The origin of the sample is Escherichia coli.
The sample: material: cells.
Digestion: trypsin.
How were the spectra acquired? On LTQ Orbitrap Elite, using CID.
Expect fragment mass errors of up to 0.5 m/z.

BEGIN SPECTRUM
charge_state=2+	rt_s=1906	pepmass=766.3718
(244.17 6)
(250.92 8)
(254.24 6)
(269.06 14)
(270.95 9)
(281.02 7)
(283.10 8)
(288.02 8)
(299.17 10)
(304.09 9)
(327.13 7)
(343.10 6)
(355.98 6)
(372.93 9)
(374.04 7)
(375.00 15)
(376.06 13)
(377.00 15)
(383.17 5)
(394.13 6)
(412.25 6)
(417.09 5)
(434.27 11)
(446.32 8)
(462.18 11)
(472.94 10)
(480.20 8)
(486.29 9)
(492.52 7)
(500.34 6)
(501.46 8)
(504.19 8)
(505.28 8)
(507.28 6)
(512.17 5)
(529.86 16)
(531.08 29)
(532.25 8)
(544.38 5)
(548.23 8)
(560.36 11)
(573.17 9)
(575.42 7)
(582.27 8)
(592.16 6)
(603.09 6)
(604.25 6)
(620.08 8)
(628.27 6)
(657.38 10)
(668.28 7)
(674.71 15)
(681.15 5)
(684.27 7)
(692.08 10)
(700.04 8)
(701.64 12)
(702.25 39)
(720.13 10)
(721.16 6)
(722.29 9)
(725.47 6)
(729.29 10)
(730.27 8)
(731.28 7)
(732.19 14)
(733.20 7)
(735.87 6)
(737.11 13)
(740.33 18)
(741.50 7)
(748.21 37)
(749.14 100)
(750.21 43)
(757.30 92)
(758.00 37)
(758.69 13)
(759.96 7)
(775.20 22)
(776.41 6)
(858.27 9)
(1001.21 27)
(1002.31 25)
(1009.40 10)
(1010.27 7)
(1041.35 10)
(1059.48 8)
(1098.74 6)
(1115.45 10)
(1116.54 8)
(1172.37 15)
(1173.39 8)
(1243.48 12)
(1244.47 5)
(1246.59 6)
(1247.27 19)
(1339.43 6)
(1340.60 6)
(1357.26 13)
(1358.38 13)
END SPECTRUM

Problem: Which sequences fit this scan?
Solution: ERMNPETNSIANR - very high, 99%

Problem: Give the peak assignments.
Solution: 472.94 is y4; 560.36 is y5; 775.20 is y7; 1001.21 is y9; 501.46 is y9++; 1115.45 is y10; 1246.59 is y11; 702.25 is y12++; 417.09 is b3; 531.08 is b4; 628.27 is b5; 858.27 is b7; 1059.48 is b9; 1172.37 is b10; 1243.48 is b11; 270.95 is y2-H2O; 343.10 is y3-NH3; 269.06 is b2-NH3; 1041.35 is b9-H2O; 1339.43 is b12-H2O; 757.30 is precursor-H2O++; 532.25 is b4 iso1; 1116.54 is y10 iso1; 1173.39 is b10 iso1; 1244.47 is b11 iso1